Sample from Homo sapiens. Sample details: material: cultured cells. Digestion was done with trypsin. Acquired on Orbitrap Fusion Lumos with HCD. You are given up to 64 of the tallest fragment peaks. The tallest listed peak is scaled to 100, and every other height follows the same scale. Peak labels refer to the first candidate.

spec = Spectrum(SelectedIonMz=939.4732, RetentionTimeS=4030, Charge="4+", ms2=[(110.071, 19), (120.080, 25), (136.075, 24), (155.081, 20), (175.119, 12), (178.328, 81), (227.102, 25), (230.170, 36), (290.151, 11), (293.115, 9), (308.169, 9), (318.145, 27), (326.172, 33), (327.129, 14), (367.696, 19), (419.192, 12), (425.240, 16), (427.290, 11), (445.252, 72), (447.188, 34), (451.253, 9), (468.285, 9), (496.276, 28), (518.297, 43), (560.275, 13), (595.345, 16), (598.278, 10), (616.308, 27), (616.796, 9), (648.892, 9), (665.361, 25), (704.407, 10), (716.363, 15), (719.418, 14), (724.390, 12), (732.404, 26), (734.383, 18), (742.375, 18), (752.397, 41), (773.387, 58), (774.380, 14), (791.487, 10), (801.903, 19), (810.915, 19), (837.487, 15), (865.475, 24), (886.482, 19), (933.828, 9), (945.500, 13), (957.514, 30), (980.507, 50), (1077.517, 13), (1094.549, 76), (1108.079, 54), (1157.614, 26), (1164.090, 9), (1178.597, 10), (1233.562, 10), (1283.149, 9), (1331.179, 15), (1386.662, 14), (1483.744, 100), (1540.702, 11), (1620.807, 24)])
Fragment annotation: 175.119 = y1, 445.252 = y4, 560.275 = y5, 716.363 = y7, 773.387 = y8, 886.482 = y9, 957.514 = y10, 1157.614 = y12, 1483.744 = y16, 742.375 = y16²⁺, 1620.807 = y17, 810.915 = y17²⁺, 945.500 = y20²⁺, 1108.079 = y23²⁺, 1331.179 = y27²⁺, 518.297 = b2, 665.361 = b3, 752.397 = b4, 865.475 = b5, 980.507 = b6, 1094.549 = b7, 1540.702 = b11, 801.903 = y17-H2O²⁺, 1164.090 = y24-NH3²⁺, 734.383 = b4-H2O, 367.696 = b4-H2O²⁺, 1077.517 = b7-NH3, 616.308 = b9-NH3²⁺, 837.487 = a5, 155.081 = internal PG, 227.102 = internal EP, 293.115 = internal YE, 308.169 = internal AVH, 318.145 = internal PGY, 326.172 = internal PEV, 327.129 = internal DNP, 425.240 = internal PEVV, 447.188 = internal PGYE, 496.276 = internal PEVVA, 595.345 = internal PEVVAV, 110.071 = imm(H), 120.080 = imm(F), 136.075 = imm(Y), 230.170 = intact tag
Sequence: K[TMT6plex]C[Carbamidomethyl]FSIDNPGYEPEVVAVHPGGDTVAIGGVDGNVR [near certain, 99%]
Mods: a TMT 6/10/11-plex tag on K1 and carbamidomethylation on C2; Elemental formula: C161[13C]4H257N44[15N]O53S; Explained intensity: 80%; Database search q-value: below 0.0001; Order not shown by the fragments: K1-C2, P8-E11, P12-V14, V15-V17, P19-D22, T23-V24, G28-V29, G31-V33